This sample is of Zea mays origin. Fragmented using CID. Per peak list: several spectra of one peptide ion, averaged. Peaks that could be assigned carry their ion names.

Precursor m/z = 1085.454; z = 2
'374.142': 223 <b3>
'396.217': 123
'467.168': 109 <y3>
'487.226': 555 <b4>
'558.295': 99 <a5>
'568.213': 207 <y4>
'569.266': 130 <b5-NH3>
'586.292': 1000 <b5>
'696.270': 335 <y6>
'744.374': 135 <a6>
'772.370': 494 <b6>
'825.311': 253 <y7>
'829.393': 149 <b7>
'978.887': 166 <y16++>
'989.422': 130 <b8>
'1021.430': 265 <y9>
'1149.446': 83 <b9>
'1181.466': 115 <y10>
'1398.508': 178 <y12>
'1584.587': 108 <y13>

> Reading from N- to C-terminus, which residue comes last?
Lysine [K].

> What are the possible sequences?
NVC(+57.02)LVWGC(+57.02)C(+57.02)PVEGATC(+57.02)C(+57.02)K [very strong]

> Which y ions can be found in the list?
y3, y4, y6, y7, y9, y10, y12, y13 and y16.

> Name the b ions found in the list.
b3, b4, b5, b6, b7, b8 and b9.